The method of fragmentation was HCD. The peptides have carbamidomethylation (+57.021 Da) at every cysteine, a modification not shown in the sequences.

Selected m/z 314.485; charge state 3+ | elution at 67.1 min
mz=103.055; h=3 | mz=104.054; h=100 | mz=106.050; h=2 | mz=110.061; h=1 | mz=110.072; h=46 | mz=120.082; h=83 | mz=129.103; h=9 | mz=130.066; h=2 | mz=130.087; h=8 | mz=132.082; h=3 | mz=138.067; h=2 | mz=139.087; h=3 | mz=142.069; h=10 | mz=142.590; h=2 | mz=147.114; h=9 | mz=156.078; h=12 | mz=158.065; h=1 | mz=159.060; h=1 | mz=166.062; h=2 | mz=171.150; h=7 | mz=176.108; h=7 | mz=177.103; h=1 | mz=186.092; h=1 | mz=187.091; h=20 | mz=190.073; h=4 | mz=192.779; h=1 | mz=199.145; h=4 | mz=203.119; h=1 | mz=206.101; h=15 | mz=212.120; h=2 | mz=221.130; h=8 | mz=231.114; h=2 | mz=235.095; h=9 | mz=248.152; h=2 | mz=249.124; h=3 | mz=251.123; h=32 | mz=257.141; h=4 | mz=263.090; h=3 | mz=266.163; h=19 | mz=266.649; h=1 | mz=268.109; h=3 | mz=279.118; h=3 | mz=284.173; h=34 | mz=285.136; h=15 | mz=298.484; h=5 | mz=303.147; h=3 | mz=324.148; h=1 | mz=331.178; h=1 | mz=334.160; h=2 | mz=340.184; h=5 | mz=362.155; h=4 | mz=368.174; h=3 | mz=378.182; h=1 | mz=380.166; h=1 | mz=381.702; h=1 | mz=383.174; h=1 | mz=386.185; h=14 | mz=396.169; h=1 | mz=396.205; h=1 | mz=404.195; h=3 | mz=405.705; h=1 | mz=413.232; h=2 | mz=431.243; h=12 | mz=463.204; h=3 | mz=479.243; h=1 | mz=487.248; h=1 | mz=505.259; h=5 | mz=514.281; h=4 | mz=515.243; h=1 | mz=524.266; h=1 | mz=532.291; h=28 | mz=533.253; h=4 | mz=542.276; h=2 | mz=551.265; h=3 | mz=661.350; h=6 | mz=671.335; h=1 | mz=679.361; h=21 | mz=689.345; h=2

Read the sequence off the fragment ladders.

Precursor (3+) at m/z 314.485: neutral mass 940.433 Da.

The y ions, taken from the C-terminus, build up from water plus a proton (19.018):
y1 147.114: +128.096 = K
y2 284.173: +137.059 = H
y3 431.243: +147.070 = F
y4 532.291: +101.048 = T
y5 679.361: +147.070 = F
From the final y ion to the whole peptide (MH+): 262.08 = possibly D + F, or D + M(+15.99), or M + M

So far the sequence reads [gap 262.08]FTFHK, with masses in place of the unread parts.

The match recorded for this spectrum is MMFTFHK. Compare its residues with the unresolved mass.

MM weighs 262.081, for the gap of 262.08.
Calculated mass 940.430 Da; observed 940.433 Da.

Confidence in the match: firm
Annotated peaks: 147.114: y1, 284.173: y2, 142.590: y2^2+, 431.243: y3, 532.291: y4, 266.649: y4^2+, 679.361: y5, 340.184: y5^2+, 405.705: y6^2+, 263.090: b2, 129.103: y1-18, 130.087: y1-17, 266.163: y2-18, 413.232: y3-18, 514.281: y4-18, 661.350: y5-18, 331.178: y5-18^2+, 235.095: a2, 221.130: int(FT-28), 231.114: int(FT-18), 249.124: int(FT), 251.123: int(MF-28), 257.141: int(FH-28), 279.118: int(MF), 285.136: int(FH), 362.155: int(MFT-18), 368.174: int(TFH-18), 380.166: int(MFT), 386.185: int(TFH), 533.253: int(FTFH), 104.054: imm M, 110.072: imm H, 120.082: imm F